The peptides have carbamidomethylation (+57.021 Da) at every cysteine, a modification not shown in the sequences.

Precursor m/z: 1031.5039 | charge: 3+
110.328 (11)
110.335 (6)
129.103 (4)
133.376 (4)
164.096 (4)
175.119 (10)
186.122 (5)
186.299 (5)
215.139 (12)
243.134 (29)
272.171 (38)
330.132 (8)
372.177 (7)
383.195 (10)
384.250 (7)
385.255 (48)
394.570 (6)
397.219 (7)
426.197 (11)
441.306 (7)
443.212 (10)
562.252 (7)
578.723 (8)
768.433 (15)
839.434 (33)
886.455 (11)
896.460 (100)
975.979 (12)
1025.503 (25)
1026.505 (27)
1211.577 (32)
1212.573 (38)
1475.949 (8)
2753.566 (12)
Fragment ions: y1+ 175.119 | int(GK) 186.122 | a2+ 215.139 | b2+ 243.134 | y2+ 272.171 | int(EEA) 330.132 | b3+ 372.177 | y3+ 385.255 | b4+ 443.212 | y7+ 839.434 | y8+ 896.460 | y18++ 975.979 | y9+ 1025.503 | y9+ isotope 1026.505 | y10+ 1211.577 | y10+ isotope 1212.573
Assignment: LEEAVQMLVEGKEEGPAAWEGPNQDLPR (highly likely)
Molecular formula: C134H210N36O46S
Monoisotopic mass: 3091.4921 Da
Error: -0.7 ppm
Explained intensity: 75%
Cleavages seen: 11 of 27
Protein match: CUE domain-containing protein 2 (CUEDC2, Q9H467)
Location: 175-202
Observed mass: 3091.490 Da

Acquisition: The sample is from Homo sapiens. Fragmentation technique: HCD.